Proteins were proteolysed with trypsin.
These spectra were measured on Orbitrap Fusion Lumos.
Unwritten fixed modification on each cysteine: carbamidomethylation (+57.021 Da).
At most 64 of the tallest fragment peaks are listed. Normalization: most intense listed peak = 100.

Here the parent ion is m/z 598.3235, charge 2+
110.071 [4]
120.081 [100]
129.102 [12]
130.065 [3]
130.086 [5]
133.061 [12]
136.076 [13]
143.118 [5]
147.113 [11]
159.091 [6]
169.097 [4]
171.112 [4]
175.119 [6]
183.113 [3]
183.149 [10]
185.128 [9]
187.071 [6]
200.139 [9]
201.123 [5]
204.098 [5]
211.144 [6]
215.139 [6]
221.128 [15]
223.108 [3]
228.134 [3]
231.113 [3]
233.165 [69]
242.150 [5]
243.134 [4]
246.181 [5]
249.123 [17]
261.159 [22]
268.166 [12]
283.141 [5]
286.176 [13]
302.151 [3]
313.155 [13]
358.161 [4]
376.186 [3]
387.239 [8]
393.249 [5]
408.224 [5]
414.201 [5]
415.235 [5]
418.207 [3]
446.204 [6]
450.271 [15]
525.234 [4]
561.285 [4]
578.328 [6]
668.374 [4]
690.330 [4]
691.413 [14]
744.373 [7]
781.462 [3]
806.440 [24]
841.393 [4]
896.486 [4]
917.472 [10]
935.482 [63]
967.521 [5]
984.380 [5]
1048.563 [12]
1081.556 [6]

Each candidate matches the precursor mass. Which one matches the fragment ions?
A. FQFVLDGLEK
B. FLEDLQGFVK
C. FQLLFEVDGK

Answer: B
Matches among the b and y ions: 3 for A, 10 for B and 2 for C.

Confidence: confident, 99%
Fragment matches: 120.081 -> imm. F | 233.165 -> a2 | 935.482 -> y8 | 806.440 -> y7 | 261.159 -> b2 | 450.271 -> y4 | 691.413 -> y6 | 1048.563 -> y9 | 129.102 -> y1-H2O | 147.113 -> y1 | 917.472 -> y8-H2O | 578.328 -> y5 | 215.139 -> internal-LE-CO | 246.181 -> y2 | 130.086 -> y1-NH3 | 393.249 -> y3 | 242.150 -> internal-LQ | 243.134 -> internal-LE | 358.161 -> internal-LED
Likely co-fragmented peptide: LGQDLFLFNK (2+, m/z 597.83): 171.112 -> b2 | 408.224 -> y3 | 414.201 -> b4 | 668.374 -> y5 | 781.462 -> y6 | 896.486 -> y7